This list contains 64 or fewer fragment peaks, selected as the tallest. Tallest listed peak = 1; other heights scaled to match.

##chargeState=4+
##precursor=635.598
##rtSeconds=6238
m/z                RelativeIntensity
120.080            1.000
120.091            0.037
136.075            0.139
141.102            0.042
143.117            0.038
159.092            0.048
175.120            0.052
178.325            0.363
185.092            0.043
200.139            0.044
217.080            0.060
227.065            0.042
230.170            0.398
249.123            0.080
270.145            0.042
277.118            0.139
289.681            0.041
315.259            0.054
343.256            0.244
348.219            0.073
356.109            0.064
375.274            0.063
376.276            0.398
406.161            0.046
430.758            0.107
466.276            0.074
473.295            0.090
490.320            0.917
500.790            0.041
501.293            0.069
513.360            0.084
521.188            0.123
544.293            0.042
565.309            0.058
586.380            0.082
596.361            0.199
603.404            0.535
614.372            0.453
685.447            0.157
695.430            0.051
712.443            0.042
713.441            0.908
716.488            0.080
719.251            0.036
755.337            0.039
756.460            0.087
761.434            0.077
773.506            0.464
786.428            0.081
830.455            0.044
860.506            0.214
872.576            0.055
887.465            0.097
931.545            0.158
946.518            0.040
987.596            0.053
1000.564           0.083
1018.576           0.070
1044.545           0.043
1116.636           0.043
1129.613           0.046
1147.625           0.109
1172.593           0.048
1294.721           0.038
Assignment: [TMT6plex]-LPSSVFASEFEEDVGLLNK[TMT6plex] (prob. 99%)
Modifications: a TMT 6/10/11-plex tag on the N-terminus and a TMT 6/10/11-plex tag on K19
Chemical formula: C110[13C]8H185N23[15N]2O36
Cleavages seen: 15 of 18
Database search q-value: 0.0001
Source protein: Protein LTV1 homolog (LTV1, Q96GA3)
Protein positions: 109-127
Taxon: Homo sapiens
Neutral mass: 2538.363 Da
What each peak is: 120.080 [F immonium] | 490.320 [y2] | 713.441 [b5] | 603.404 [y3] | 773.506 [y5] | 614.372 [b4] | 376.276 [y1] | 230.170 [cleaved tag] | 343.256 [b1] | 860.506 [b6] | 596.361 [b4-H2O] | 931.545 [b7] | 685.447 [a5] | 277.118 [int. EF] | 521.188 [int. FEED] | 1147.625 [b9] | 473.295 [y2-NH3] | 1000.564 [b8-H2O] | 586.380 [y3-NH3] | 716.488 [y4] | 249.123 [int. EF-CO] | 1018.576 [b8] | 217.080 [int. SE] | 872.576 [y6] | 315.259 [a1] | 987.596 [y7] | 695.430 [b5-H2O] | 1129.613 [b9-H2O] | 406.161 [int. EFE] | 1116.636 [y8] | 185.092 [int. PS]

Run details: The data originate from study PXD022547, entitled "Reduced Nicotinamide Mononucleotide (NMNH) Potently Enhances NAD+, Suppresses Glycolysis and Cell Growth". The sample was prepared from Homo sapiens. Experimental condition: material: cultured cells. Proteolysis: trypsin. These are HCD spectra acquired on Orbitrap Fusion Lumos.